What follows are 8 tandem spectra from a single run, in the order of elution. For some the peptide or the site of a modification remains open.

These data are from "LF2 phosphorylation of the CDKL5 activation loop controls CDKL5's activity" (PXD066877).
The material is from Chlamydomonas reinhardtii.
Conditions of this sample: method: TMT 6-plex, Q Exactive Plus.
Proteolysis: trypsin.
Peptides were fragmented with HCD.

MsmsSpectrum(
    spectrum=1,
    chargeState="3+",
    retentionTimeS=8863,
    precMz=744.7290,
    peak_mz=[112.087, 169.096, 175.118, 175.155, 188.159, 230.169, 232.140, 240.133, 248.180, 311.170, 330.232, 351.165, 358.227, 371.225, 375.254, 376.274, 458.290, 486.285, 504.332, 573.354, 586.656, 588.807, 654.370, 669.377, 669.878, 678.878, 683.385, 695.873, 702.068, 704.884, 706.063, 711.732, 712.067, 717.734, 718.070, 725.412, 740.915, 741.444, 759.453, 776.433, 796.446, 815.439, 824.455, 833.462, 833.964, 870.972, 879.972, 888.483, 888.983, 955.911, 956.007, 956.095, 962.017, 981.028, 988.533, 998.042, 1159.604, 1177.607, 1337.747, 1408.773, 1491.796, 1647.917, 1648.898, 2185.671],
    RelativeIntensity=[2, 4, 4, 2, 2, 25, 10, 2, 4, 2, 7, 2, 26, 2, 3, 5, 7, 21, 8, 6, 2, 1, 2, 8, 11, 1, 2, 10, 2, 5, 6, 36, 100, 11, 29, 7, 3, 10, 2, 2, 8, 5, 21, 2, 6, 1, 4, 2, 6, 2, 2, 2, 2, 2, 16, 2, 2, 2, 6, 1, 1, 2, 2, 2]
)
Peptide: (tmt)-QQPAAAPAAGGSRPAS(ph)GAK(tmt) picked at isotope +1
Assignment confidence: likely
Competing matches: (tmt)-QQPAAAPAAGGS(ph)RPASGAK(tmt) picked at isotope +1 - unlikely
The doubt is over which residue is modified.
Observed mass: 2231.165 Da (M+1 peak)
Marked peaks under the best match: y1 376.274, y3 504.332, b1 358.227, b2 486.285, b4 654.370, b5 725.412, b6 796.446, y4-H3PO4 573.354, y6-H3PO4 741.444, y6-H3PO4++ 371.225, y13-H3PO4 1337.747, y13-H3PO4++ 669.377, y14-H3PO4 1408.773, y17-H3PO4 1647.917, y17-H3PO4++ 824.455, y18-H3PO4++ 888.483, b16-H3PO4++ 815.439, a1 330.232, a2 458.290, p-H3PO4+++ 711.732, int. PAA 240.133, int. PAAA 311.170, Imm-R-NH3 112.087, whole tag 230.169, y13-H3PO4++ isotope 669.878, p-H3PO4+++ isotope 712.067, y18-H3PO4++ isotope 888.983

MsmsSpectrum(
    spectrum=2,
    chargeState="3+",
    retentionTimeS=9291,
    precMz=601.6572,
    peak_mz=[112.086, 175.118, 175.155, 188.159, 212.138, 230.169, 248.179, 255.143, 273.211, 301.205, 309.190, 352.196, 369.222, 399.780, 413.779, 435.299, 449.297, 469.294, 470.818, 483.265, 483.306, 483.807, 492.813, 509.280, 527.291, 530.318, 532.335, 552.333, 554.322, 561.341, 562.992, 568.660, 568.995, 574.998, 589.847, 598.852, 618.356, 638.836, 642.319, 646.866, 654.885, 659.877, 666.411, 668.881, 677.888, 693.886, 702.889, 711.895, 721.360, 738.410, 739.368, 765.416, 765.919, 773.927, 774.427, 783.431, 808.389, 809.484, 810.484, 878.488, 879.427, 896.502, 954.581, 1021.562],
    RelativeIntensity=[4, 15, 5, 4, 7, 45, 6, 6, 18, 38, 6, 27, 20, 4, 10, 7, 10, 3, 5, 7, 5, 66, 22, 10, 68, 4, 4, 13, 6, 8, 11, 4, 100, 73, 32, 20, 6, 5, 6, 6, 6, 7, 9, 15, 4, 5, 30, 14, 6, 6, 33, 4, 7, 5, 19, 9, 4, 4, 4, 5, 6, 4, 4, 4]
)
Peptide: (tmt)-APAK(tmt)ASPN(deam)GT(ph)PPR
Assignment confidence: likely
Observed mass: 1801.950 Da
Marked peaks: y1 175.118, y3 369.222, b1 301.205, b3 469.294, b4++ 413.779, b5++ 449.297, b6++ 492.813, b8++ 598.852, y2-NH3 255.143, y3-NH3 352.196, y5-H3PO4 509.280, y7-H3PO4 721.360, y8-H3PO4 808.389, y9-H3PO4 879.427, y12-H3PO4++ 702.889, b6-H2O++ 483.807, b7-H2O++ 532.335, b8-H2O++ 589.847, b9-H2O++ 618.356, b10-H3PO4++ 668.881, a1 273.211, p-H3PO4+++ 568.995, Imm-R-NH3 112.086, whole tag 230.169

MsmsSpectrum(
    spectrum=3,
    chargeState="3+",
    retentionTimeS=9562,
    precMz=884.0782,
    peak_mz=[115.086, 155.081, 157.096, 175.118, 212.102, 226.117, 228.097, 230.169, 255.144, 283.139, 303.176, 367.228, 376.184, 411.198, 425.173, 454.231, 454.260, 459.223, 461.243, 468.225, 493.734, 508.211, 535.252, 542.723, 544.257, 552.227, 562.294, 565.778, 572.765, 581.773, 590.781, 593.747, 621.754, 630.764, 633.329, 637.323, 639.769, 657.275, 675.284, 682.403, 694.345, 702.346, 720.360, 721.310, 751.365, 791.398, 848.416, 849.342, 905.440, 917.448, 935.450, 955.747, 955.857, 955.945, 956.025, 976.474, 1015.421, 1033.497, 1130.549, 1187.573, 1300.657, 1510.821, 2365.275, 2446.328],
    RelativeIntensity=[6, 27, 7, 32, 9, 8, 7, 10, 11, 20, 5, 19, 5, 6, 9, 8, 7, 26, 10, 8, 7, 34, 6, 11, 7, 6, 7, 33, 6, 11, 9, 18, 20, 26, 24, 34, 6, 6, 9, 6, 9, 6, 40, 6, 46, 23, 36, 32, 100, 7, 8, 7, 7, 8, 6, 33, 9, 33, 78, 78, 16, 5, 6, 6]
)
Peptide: (tmt)-HSNS(ph)GGPSSTGALGPGAGGASATSAQR picked at isotope +1
Assignment confidence: probable
Competing matches: (tmt)-HS(ph)NSGGPSSTGALGPGAGGASATSAQR picked at isotope +1 - unlikely
The doubt is over which residue is modified.
Modified residues: a TMT 6/10/11-plex tag on the N-terminus and phosphorylation on S4
Elemental formula: C100[13C]4H171N35[15N]O43P
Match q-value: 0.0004
Observed mass: 2649.213 Da (M+1 peak)
Order taken from the database: N3-G6, P7-G11, S24-A25
Marked peaks under the best match: y1 175.118, y2 303.176, y4 461.243, y5 562.294, y6 633.329, y7 720.360, y8 791.398, y9 848.416, y10 905.440, y11 976.474, y12 1033.497, y13 1130.549, y13++ 565.778, y14 1187.573, y15 1300.657, b1 367.228, b2 454.260, b6 849.342, b6++ 425.173, b11++ 639.769, b12++ 675.284, y7-H2O 702.346, b4-H3PO4 637.323, b5-H3PO4 694.345, b6-H3PO4 751.365, b6-H3PO4++ 376.184, b8-H3PO4 935.450, b8-H2O 1015.421, b8-H3PO4++ 468.225, b8-H2O++ 508.211, b11-H3PO4++ 590.781, b11-H2O++ 630.764, int. GP 155.081, int. GGP 212.102, int. PGA 226.117, int. GPGA 283.139, int. PGAGGA 411.198, whole tag 230.169

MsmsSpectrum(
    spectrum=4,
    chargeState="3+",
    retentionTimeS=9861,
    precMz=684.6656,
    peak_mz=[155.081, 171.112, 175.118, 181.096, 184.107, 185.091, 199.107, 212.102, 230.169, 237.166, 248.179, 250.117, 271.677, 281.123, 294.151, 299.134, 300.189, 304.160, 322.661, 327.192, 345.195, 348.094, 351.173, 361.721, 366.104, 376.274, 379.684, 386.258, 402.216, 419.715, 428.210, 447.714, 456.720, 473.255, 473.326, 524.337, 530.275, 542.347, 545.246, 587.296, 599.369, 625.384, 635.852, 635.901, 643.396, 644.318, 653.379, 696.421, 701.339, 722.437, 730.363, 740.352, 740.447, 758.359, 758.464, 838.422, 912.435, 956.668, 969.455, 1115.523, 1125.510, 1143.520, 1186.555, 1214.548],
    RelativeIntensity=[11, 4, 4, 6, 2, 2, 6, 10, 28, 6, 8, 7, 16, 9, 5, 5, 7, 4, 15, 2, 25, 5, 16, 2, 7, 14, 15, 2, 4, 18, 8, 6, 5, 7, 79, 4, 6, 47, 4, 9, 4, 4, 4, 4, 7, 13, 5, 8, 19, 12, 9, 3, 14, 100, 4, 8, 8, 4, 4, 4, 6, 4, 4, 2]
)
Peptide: (tmt)-ADGGGGGGAADVSDGRGSGGSR picked at isotope +3
Assignment confidence: likely
Observed mass: 2050.975 Da (M+3 peak)
Marked peaks: y1 175.118, y20+++ 545.246, b3 473.255, b4 530.275, b5 587.296, b6 644.318, b7 701.339, b8 758.359, b8-H2O 740.352, a8 730.363, whole tag 230.169

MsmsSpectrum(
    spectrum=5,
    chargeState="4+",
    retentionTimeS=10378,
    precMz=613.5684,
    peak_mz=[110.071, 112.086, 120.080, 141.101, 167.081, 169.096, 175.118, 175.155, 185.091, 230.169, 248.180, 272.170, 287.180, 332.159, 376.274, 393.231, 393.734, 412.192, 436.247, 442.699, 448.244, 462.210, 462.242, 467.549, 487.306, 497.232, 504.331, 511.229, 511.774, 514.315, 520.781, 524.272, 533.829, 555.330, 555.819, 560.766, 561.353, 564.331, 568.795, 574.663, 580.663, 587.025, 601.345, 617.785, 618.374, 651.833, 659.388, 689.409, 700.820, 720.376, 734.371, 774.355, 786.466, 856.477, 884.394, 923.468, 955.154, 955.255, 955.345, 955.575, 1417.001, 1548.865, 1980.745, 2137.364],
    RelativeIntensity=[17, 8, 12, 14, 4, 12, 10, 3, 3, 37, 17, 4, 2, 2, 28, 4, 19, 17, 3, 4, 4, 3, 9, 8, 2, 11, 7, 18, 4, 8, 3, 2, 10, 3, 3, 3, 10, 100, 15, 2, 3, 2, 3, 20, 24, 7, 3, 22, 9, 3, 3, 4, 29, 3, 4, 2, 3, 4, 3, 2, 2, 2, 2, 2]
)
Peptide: (tmt)-S(ph)HHAAAHVNPSFVPAGGQK(tmt) picked at isotope +1
Assignment confidence: confident
Modified residues: a TMT 6/10/11-plex tag on the N-terminus, phosphorylation on S1 and a TMT 6/10/11-plex tag on K19
Elemental formula: C100[13C]8H167N30[15N]2O31P
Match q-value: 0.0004
Observed mass: 2450.244 Da (M+1 peak)
Order taken from the database: S1-A6, P10-V13
Marked peaks: y1 376.274, y2 504.331, y3 561.353, y4 618.374, y5 689.409, y6 786.466, y6++ 393.734, b6 884.394, b6++ 442.699, b7++ 511.229, b8++ 560.766, b9++ 617.785, b9+++ 412.192, y2-NH3 487.306, y4-NH3 601.345, b2-H3PO4 436.247, b7-H3PO4 923.468, b7-H3PO4++ 462.242, b8-H3PO4++ 511.774, b9-H3PO4++ 568.795, b11-H2O++ 700.820, b12-H3PO4++ 734.371, b12-H2O++ 774.355, int. PA-CO 141.101, int. PS-H2O 167.081, int. PA 169.096, int. PS 185.091, int. PSF 332.159, Imm-H 110.071, Imm-F 120.080, whole tag 230.169

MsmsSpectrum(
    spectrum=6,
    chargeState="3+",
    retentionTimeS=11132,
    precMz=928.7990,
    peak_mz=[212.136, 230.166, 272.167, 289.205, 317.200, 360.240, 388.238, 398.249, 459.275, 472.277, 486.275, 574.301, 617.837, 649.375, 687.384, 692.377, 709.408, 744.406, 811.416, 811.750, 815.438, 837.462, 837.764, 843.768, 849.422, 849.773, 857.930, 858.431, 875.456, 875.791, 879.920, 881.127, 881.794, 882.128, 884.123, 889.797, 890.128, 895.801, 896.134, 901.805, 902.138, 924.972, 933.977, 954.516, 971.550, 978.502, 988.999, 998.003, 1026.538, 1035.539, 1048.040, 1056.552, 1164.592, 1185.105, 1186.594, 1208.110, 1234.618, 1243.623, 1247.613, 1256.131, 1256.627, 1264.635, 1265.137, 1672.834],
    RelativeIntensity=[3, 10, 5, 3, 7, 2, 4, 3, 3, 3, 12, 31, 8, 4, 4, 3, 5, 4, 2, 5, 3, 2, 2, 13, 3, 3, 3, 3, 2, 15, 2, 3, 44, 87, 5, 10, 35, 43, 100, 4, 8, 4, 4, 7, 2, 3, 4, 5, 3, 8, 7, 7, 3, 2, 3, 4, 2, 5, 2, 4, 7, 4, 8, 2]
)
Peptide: (tmt)-SAADLGARPPS(ph)AGTGAGAEQPPSRPR picked at isotope +1
Assignment confidence: probable
Competing matches: (tmt)-SAADLGARPPSAGT(ph)GAGAEQPPSRPR picked at isotope +1 - unlikely
The doubt is over which residue is modified.
Modified residues: a TMT 6/10/11-plex tag on the N-terminus and phosphorylation on S11
Elemental formula: C110[13C]4H189N37[15N]O41P
Observed mass: 2783.375 Da (M+1 peak)
Order taken from the database: P9-E19, P21-R24, P25-R26
Marked peaks under the best match: y2 272.167, y6 709.408, y7 837.462, b1 317.200, b2 388.238, b3 459.275, b4 574.301, b5 687.384, b6 744.406, b7 815.438, b8 971.550, b8++ 486.275, y6-NH3 692.377, y18-H3PO4++ 857.930, y22-H3PO4++ 1056.552, y25-H3PO4++ 1185.105, b8-NH3 954.516, b11-H3PO4++ 617.837, b19-H3PO4++ 924.972, b20-H3PO4++ 988.999, a1 289.205, a2 360.240, p-H3PO4+++ 895.801, int. LGAR 398.249, y18-H3PO4++ isotope 858.431, p-H3PO4+++ isotope 896.134

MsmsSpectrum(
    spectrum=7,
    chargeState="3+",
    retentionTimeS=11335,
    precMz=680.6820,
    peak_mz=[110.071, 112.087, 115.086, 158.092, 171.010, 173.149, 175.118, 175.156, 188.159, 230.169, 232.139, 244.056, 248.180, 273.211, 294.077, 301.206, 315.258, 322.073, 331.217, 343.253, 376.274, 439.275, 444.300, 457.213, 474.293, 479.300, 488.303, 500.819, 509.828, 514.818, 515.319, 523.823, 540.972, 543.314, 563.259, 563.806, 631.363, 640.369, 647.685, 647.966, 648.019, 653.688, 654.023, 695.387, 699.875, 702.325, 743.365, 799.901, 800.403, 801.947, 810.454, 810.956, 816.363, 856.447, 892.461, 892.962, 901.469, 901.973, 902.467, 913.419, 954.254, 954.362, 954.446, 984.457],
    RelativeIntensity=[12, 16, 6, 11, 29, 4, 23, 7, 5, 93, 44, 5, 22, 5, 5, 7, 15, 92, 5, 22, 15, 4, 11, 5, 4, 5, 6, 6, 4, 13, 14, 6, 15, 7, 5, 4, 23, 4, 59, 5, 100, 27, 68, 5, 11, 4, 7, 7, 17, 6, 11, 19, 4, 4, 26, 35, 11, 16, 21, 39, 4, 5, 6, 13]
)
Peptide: (tmt)-IMS(ph)GK(tmt)APGGGGGGQGGGR picked at isotope +1
Assignment confidence: confident
Modified residues: a TMT 6/10/11-plex tag on the N-terminus, phosphorylation on S3 and a TMT 6/10/11-plex tag on K5
Elemental formula: C75[13C]8H142N25[15N]2O28PS
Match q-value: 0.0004
Observed mass: 2039.024 Da (M+1 peak)
Order taken from the database: G4-K5, G10-G16
Marked peaks: y1 175.118, y2 232.139, y9 702.325, y11 816.363, y12 913.419, y12++ 457.213, y13 984.457, y15++ 699.875, b1 343.253, b2 474.293, b6++ 563.806, y1-NH3 158.092, y17-H3PO4++ 799.901, b3-H3PO4 543.314, b5-H3PO4++ 479.300, b6-H3PO4++ 514.818, a1 315.258, p-H3PO4+++ 647.685, Imm-R-NH3 112.087, whole tag 230.169, b6-H3PO4++ isotope 515.319, p-H3PO4+++ isotope 648.019, y17-H3PO4++ isotope 800.403

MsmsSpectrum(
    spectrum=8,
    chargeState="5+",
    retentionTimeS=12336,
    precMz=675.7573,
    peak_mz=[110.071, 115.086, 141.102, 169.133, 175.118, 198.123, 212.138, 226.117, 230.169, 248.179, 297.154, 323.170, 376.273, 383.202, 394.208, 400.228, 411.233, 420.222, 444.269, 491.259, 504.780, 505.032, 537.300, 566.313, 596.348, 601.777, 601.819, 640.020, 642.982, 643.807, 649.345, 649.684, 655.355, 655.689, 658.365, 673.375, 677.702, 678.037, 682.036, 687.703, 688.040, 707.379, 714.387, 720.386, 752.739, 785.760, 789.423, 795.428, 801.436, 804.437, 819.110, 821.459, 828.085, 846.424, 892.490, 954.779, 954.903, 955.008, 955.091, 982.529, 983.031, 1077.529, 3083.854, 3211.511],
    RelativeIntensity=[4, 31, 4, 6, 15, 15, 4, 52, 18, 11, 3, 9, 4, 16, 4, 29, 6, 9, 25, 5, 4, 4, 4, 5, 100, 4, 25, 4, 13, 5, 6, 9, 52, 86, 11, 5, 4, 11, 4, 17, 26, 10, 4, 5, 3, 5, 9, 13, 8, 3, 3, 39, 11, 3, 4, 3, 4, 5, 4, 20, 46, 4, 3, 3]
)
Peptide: (tmt)-AGGK(tmt)DGEELPQRPST(ph)PPPQAPQPVPQR picked at isotope +2
Assignment confidence: likely
Competing matches: (tmt)-AGGK(tmt)DGEELPQRPS(ph)TPPPQAPQPVPQR picked at isotope +2 - unlikely
The doubt is over which residue is modified.
Observed mass: 3373.750 Da (M+2 peak)
Marked peaks under the best match: y1 175.118, y3 400.228, y5 596.348, y7 821.459, y7++ 411.233, y8 892.490, b5++ 444.269, b7++ 537.300, b8++ 601.819, b9++ 658.365, b12+++ 566.313, y3-NH3 383.202, y6-NH3 707.379, y7-NH3 804.437, b15-H3PO4++ 982.529, int. PQA 297.154, int. PPQ 323.170, int. PPQA 394.208, int. PPPQ 420.222, int. PPPQA 491.259, whole tag 230.169, b15-H3PO4++ isotope 983.031